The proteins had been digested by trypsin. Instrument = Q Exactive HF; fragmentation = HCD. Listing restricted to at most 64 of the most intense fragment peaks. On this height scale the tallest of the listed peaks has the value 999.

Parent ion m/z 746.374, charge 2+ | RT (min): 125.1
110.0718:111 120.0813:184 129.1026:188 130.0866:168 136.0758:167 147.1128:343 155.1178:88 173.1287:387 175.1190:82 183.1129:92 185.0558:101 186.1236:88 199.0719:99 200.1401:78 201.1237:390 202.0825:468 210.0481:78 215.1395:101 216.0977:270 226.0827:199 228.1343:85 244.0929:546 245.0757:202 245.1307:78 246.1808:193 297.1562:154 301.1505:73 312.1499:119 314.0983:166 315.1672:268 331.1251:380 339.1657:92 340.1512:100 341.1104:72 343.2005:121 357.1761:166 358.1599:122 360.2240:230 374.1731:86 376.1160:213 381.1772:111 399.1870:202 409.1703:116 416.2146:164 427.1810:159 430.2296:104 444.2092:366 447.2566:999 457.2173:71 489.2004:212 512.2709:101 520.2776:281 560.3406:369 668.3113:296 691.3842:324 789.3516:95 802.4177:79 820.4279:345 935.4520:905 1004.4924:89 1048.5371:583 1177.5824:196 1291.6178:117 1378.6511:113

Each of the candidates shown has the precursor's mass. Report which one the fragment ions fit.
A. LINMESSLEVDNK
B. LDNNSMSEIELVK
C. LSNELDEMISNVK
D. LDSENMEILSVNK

Choice C (LSNELDEMISNVK). Ion types: b and y; matched: 2 for A, 3 for B, 15 for C and 5 for D.

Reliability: 0.99
What each peak is: 147.1128 y(1) | 246.1808 y(2) | 360.2240 y(3) | 447.2566 y(4) | 560.3406 y(5) | 691.3842 y(6) | 820.4279 y(7) | 935.4520 y(8) | 1048.5371 y(9) | 1177.5824 y(10) | 1291.6178 y(11) | 1378.6511 y(12) | 201.1237 b(2) | 315.1672 b(3) | 444.2092 b(4) | 129.1026 y(1)-H2O | 130.0866 y(1)-NH3 | 343.2005 y(3)-NH3 | 430.2296 y(4)-NH3 | 802.4177 y(7)-H2O | 183.1129 b(2)-H2O | 297.1562 b(3)-H2O | 427.1810 b(4)-NH3 | 173.1287 a(2) | 416.2146 a(4) | 202.0825 internal-SN | 216.0977 internal-NE-CO | 226.0827 internal-NE-H2O | 244.0929 internal-NE | 245.0757 internal-DE | 245.1307 internal-MI | 301.1505 internal-SNV | 331.1251 internal-SNE | 339.1657 internal-NEL-H2O | 340.1512 internal-ELD-H2O | 357.1761 internal-NEL | 358.1599 internal-ELD | 374.1731 internal-EMI | 376.1160 internal-DEM | 489.2004 internal-LDEM
Further peaks fit a co-eluting peptide: DRANPNPPAALGDEALDPFEK/3 at m/z 746.37, with 457.2173 b(4) | 520.2776 y(4) | 668.3113 b(6) | 1004.4924 b(10)